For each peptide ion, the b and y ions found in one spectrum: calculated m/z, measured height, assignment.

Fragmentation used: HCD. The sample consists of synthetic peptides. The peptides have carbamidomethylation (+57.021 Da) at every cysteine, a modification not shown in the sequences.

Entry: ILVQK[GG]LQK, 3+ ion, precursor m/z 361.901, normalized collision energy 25
147.113 55 "y1",
227.175 84 "b2",
275.171 26 "y2",
315.700 3 "y4^2",
326.244 6 "b3",
348.724 3 "b5^2",
379.730 19 "y5^2",
388.255 39 "y3",
429.264 74 "y6^2",
454.302 3 "b4",
485.806 30 "y7^2",
630.393 88 "y4",
696.440 9 "b5",
758.452 100 "y5",
857.520 20 "y6"

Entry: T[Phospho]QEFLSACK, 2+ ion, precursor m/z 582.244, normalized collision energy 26
147.113 13 "y1",
307.143 15 "y2",
310.080 3 "b2",
363.186 2 "y6^2",
378.181 13 "y3",
439.122 3 "b3",
465.213 46 "y4",
491.737 12 "y8^2",
578.297 33 "y5",
725.365 100 "y6",
854.408 78 "y7",
982.466 23 "y8"

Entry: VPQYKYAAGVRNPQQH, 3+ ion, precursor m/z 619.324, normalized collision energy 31
156.077 100 "y1",
197.128 14 "b2",
284.135 8 "y2",
325.187 8 "b3",
488.250 6 "b4",
503.762 3 "y9^2",
509.247 8 "y4",
539.290 8 "b10^2",
616.345 6 "b5",
620.813 25 "y11^2",
623.290 3 "y5",
674.362 6 "b12^2",
684.860 28 "y12^2",
766.392 47 "y13^2",
779.391 8 "y6",
786.918 14 "b14^2",
830.421 19 "y14^2",
850.947 22 "b15^2",
878.948 11 "y15^2",
935.481 6 "y8",
1006.518 3 "y9",
1077.555 6 "y10",
1240.618 6 "y11"

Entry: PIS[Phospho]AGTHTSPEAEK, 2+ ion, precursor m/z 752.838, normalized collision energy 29
147.113 47 "y1",
211.144 33 "b2",
276.155 35 "y2",
347.193 58 "y3",
378.142 40 "b3",
449.180 5 "b4",
449.717 9 "y8^2",
476.235 7 "y4",
500.241 5 "y9^2",
506.201 5 "b5",
528.751 8 "y10^2",
564.270 21 "y11^2",
573.288 97 "y5",
579.745 13 "b11^2",
607.249 5 "b6",
615.264 13 "b12^2",
647.769 68 "y12^2",
660.320 100 "y6",
679.785 28 "b13^2",
761.368 61 "y7",
845.355 7 "b8",
898.427 54 "y8",
932.387 12 "b9",
999.474 23 "y9",
1056.496 63 "y10",
1127.533 40 "y11",
1158.483 11 "b11",
1229.520 7 "b12",
1294.531 16 "y12",
1358.562 9 "b13"

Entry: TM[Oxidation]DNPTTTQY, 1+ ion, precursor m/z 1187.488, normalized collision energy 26
249.090 5 "b2",
310.140 3 "y2",
364.117 1 "b3",
411.187 1 "y3",
478.160 25 "b4",
512.235 3 "y4",
575.213 7 "b5",
676.261 30 "b6",
710.336 100 "y6",
777.308 40 "b7",
878.356 36 "b8",
939.405 4 "y8",
1006.415 34 "b9"

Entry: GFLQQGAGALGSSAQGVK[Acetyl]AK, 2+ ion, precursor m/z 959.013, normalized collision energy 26
147.113 5 "y1",
205.097 12 "b2",
218.150 11 "y2",
318.181 20 "b3",
388.255 36 "y3",
446.240 16 "b4",
487.324 5 "y4",
544.345 26 "y5",
574.298 18 "b5",
631.320 7 "b6",
672.404 9 "y6",
702.357 14 "b7",
736.397 12 "y16^2",
743.441 11 "y7",
759.378 5 "b8",
800.426 14 "y17^2",
830.473 25 "y8",
856.968 7 "y18^2",
917.505 21 "y9",
943.500 15 "b10",
974.527 100 "y10",
1000.521 3 "b11",
1087.611 58 "y11",
1158.648 22 "y12",
1174.585 2 "b13",
1215.669 72 "y13",
1286.706 23 "y14",
1343.728 76 "y15",
1373.681 2 "b15",
1471.786 23 "y16",
1529.771 5 "b17",
1599.845 4 "y17"

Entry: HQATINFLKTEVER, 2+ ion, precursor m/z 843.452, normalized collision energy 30
175.119 18 "y1",
266.125 95 "b2",
304.162 3 "y2",
337.162 19 "b3",
403.230 10 "y3",
438.210 11 "b4",
532.273 4 "y4",
551.294 9 "b5",
568.309 3 "y9^2",
624.851 3 "y10^2",
633.320 16 "y5",
665.337 7 "b6",
675.375 5 "y11^2",
710.893 10 "y12^2",
761.415 19 "y6",
774.923 53 "y13^2",
812.405 7 "b7",
874.499 18 "y7",
925.489 6 "b8",
1021.568 17 "y8",
1053.584 4 "b9",
1135.611 42 "y9",
1248.695 22 "y10",
1283.674 3 "b11",
1349.742 38 "y11",
1420.779 100 "y12",
1511.785 3 "b13",
1548.838 17 "y13"

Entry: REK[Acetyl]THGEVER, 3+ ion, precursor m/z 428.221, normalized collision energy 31
175.119 27 "y1",
304.162 5 "y2",
347.685 23 "b5^2",
363.680 29 "y6^2",
376.196 16 "b6^2",
403.230 16 "y3",
440.717 28 "b7^2",
456.257 7 "b3",
490.251 6 "b8^2",
532.273 15 "y4",
557.304 40 "b4",
563.778 5 "y9^2",
589.294 100 "y5",
726.353 6 "y6"

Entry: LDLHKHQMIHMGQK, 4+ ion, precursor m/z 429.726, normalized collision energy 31
147.113 48 "y1",
229.118 29 "b2",
232.120 2 "y4^2",
240.134 10 "b4^2",
275.171 5 "y2",
300.650 27 "y5^2",
332.193 37 "y3",
357.192 6 "y6^2",
370.516 6 "y9^3",
413.215 6 "y10^3",
418.557 2 "b10^3",
422.712 2 "y7^2",
458.901 67 "y11^3",
463.233 51 "y4",
481.245 4 "b12^3",
486.741 7 "y8^2",
496.596 43 "y12^3",
502.261 15 "b8^2",
523.931 10 "b13^3",
534.938 100 "y13^3",
555.271 50 "y9^2",
558.803 5 "b9^2",
600.292 50 "y5",
619.318 37 "y10^2",
627.332 12 "b10^2",
687.848 26 "y11^2",
713.376 16 "y6",
744.390 2 "y12^2",
844.417 16 "y7",
972.475 10 "y8",
1003.514 5 "b8",
1109.534 6 "y9"

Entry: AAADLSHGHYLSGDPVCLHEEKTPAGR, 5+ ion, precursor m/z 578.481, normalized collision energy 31
143.081 58 "b2",
175.119 18 "y1",
200.619 44 "y4^2",
214.119 10 "b3",
232.140 7 "y2",
251.143 10 "y5^2",
303.178 23 "y3",
329.146 13 "b4",
400.230 89 "y4",
430.704 13 "b9^2",
442.230 2 "b5",
444.233 3 "y8^2",
498.232 24 "b15^3",
498.589 52 "y13^3",
501.278 20 "y5",
512.762 35 "y9^2",
568.778 7 "b11^2",
569.304 29 "y10^2",
584.949 3 "y16^3",
612.294 2 "b12^2",
629.373 10 "y6",
640.805 13 "b13^2",
649.320 85 "y11^2",
666.321 4 "b7",
698.318 74 "b14^2",
723.342 3 "b8",
746.844 9 "b15^2",
747.380 100 "y13^2",
758.416 11 "y7",
796.379 3 "b16^2",
804.894 4 "y14^2",
816.389 10 "y22^3",
833.404 23 "y15^2",
860.401 16 "b9",
876.920 44 "y16^2",
887.458 16 "y8",
892.426 8 "y24^3",
933.462 11 "y17^2",
1023.464 4 "b10",
1024.517 13 "y9"

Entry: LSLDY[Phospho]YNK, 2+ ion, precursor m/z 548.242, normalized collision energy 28
147.113 11 "y1",
201.123 42 "b2",
261.156 7 "y2",
424.219 10 "y3",
429.234 2 "b4",
448.184 27 "y6^2",
491.700 6 "y7^2",
667.249 24 "y4",
782.276 80 "y5",
895.360 86 "y6",
982.392 100 "y7"

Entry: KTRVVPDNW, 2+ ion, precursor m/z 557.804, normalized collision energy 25
205.097 30 "y1",
319.140 28 "y2",
341.224 2 "b6^2",
386.251 3 "b3",
398.737 7 "b7^2",
434.167 2 "y3",
455.759 53 "b8^2",
485.319 3 "b4",
531.220 76 "y4",
584.388 100 "b5",
630.288 2 "y5",
681.441 3 "b6",
796.468 39 "b7",
885.458 3 "y7",
910.510 44 "b8",
986.505 9 "y8"